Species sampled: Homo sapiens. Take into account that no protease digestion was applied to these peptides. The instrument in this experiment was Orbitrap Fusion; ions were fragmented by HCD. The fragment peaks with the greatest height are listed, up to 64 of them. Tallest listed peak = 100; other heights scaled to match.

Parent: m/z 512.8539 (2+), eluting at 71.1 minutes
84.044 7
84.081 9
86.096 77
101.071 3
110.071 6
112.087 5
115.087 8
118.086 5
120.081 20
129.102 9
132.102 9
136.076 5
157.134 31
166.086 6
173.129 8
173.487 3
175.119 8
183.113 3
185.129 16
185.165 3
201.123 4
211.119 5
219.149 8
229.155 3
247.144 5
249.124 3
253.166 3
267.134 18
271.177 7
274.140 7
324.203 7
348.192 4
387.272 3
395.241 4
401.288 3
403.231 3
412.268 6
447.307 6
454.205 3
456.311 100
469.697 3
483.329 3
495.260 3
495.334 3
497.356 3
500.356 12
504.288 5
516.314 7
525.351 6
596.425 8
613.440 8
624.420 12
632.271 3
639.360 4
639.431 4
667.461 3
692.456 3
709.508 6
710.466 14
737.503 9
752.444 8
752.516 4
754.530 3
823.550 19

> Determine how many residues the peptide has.
Length: 9 residues.

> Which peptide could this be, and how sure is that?
ALARLVLRL
Certainty: secure
Competing matches: none

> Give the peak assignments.
86.096 = imm. L/I | 112.087 = imm. R-NH3 | 132.102 = y1 | 157.134 = a2 | 185.129 = b2 | 271.177 = y2-NH3 | 395.241 = b4-NH3 | 401.288 = y3 | 412.268 = b4 | 447.307 = b8++ | 483.329 = y4-NH3 | 497.356 = a5 | 500.356 = y4 | 525.351 = b5 | 596.425 = a6 | 613.440 = y5 | 624.420 = b6 | 709.508 = a7 | 737.503 = b7 | 752.516 = y6-NH3 | 823.550 = y7-NH3

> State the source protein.
GPI-anchor transamidase component GPAA1 (GPAA1, O43292), residues 12 to 20.

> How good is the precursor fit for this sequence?
The theoretical m/z is 512.8531, which gives an error of +1.5 ppm.

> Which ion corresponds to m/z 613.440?
At m/z 613.440: y5, corresponding to the last 5 residues (LVLRL), charge 1+.